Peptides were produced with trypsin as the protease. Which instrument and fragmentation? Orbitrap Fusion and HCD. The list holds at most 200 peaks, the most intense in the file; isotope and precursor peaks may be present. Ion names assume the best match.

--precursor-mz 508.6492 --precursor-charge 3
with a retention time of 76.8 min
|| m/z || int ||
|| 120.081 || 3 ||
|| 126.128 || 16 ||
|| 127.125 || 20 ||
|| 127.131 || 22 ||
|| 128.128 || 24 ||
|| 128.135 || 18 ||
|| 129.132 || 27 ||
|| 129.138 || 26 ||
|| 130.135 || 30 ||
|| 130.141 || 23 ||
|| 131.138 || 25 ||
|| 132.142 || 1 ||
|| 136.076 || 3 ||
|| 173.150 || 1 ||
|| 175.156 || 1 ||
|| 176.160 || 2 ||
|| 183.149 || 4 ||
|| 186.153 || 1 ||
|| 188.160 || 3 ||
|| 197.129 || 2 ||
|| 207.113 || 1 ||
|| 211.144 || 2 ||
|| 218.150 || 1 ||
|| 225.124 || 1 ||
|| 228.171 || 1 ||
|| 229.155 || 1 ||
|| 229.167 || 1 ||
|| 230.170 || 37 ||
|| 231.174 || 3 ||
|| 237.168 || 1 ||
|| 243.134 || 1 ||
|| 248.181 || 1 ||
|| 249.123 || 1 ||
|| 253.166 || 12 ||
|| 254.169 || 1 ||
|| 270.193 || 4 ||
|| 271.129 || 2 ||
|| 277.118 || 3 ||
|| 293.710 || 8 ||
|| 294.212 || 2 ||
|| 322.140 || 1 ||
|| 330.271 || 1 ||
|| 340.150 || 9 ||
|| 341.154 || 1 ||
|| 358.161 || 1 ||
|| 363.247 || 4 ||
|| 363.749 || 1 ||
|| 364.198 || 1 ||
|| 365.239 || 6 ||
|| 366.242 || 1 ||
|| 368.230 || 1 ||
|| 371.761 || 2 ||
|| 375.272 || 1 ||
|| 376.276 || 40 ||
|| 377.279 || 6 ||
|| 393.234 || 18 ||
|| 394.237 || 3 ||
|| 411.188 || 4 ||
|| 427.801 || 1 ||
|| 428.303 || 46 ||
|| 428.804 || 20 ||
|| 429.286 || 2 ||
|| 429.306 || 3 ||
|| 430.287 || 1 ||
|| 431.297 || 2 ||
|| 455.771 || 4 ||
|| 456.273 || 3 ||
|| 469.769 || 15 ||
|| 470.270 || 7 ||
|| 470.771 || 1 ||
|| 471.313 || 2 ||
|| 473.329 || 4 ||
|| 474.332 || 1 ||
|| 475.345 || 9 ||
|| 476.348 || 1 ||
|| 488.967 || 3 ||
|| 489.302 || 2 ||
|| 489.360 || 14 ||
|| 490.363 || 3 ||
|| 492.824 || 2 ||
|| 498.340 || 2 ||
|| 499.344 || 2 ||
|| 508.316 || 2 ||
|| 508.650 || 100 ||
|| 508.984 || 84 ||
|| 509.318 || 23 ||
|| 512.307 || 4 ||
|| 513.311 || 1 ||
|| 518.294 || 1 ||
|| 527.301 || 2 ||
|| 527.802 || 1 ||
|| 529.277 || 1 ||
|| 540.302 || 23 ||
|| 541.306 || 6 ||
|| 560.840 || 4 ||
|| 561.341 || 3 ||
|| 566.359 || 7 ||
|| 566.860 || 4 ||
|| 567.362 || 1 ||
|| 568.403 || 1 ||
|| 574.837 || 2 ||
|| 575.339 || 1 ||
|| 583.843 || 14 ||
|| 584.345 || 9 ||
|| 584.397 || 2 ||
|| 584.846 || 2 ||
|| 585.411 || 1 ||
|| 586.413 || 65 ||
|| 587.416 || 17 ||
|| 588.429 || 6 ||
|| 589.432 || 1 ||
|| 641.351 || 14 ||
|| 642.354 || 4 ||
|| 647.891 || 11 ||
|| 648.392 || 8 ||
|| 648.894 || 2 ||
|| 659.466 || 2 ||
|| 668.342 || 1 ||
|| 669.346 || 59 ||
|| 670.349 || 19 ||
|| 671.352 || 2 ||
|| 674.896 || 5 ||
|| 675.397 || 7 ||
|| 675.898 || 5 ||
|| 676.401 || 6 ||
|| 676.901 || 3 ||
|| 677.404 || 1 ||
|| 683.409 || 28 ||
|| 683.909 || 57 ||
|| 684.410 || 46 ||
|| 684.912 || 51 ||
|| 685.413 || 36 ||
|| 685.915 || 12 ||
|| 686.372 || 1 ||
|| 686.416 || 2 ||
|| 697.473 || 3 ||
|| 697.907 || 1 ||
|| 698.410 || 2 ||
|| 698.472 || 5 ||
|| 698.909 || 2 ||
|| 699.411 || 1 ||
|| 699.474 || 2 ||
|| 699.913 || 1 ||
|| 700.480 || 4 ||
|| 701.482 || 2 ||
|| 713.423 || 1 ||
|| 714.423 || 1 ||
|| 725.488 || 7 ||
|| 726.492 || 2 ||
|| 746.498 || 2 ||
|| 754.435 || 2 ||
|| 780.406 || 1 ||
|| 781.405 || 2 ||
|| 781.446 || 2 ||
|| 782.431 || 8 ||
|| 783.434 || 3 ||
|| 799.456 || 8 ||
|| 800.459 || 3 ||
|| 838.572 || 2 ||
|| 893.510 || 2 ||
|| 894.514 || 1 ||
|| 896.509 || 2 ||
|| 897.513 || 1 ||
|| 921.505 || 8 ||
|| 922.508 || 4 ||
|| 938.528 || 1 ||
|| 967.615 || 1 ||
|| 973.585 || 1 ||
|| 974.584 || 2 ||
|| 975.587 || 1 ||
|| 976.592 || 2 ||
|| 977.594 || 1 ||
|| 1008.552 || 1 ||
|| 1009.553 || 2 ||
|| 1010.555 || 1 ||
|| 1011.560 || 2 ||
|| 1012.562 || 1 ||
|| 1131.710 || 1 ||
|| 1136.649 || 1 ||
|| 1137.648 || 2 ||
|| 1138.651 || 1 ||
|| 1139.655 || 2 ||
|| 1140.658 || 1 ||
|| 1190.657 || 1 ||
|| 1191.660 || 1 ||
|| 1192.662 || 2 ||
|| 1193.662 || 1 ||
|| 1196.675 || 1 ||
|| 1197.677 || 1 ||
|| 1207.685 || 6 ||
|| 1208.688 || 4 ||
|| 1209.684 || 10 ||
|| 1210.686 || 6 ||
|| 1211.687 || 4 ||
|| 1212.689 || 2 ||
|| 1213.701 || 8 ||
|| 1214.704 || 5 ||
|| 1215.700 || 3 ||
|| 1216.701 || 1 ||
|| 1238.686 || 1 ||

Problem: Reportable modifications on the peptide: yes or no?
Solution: Reportable modification: yes; a TMT 6/10/11-plex tag on the N-terminus and a TMT 6/10/11-plex tag on K8.

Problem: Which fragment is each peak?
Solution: y1 +K[+229.1629] (376.28); y2 +L (489.36); y3 +P (586.41); y3++ (293.71); y4++ +R (371.76); y5++ +L (428.30); y6++ +E (492.82); y7 +F (1131.71); y7++ (566.36); b1 +[+229.1629]-Y (393.23); b2 +F (540.30); b3 +E (669.35); b4 +L (782.43); b5 +R (938.53); b5++ (469.77); b6++ +P (518.29); b7++ +L (574.84); y3-H2O (568.40); y4-NH3 (725.49); y4-NH3++ (363.25); y5-NH3 (838.57); y6-NH3 (967.62); b5-NH3 (921.51); a1 (365.24); a2 (512.31); a3 (641.35); a4 (754.44); prec+++ (508.65); internal-PL-CO (183.15); internal-PL (211.14); internal-EL-H2O (225.12); internal-EL (243.13); internal-FE-CO (249.12); internal-LR (270.19); internal-FE (277.12); Imm-F (120.08); Imm-Y (136.08); whole tag (230.17); reporter ion (126.13); reporter ion (127.13); reporter ion (127.13); reporter ion (128.13); reporter ion (128.14); reporter ion (129.13); reporter ion (129.14); reporter ion (130.14); reporter ion (130.14); reporter ion (131.14); reporter ion M+1 (132.14); whole tag M+1 (231.17); y3++ M+1 (294.21); y4-NH3++ M+1 (363.75); a1 M+1 (366.24); y1 M+1 (377.28); b1 M+1 (394.24); y5++ M+1 (428.80); y5++ M+2 (429.31); b5++ M+1 (470.27); b5++ M+2 (470.77); y2 M+1 (490.36); prec+++ M+1 (508.98); prec+++ M+2 (509.32); a2 M+1 (513.31); b2 M+1 (541.31); y7++ M+1 (566.86); y7++ M+2 (567.36); b7++ M+1 (575.34); y3 M+1 (587.42); a3 M+1 (642.35); b3 M+1 (670.35); b3 M+2 (671.35); y4-NH3 M+1 (726.49); b4 M+1 (783.43); b5-NH3 M+1 (922.51)

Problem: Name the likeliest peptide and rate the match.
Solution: [+229.1629]-YFELRPLK[+229.1629], confident, 99%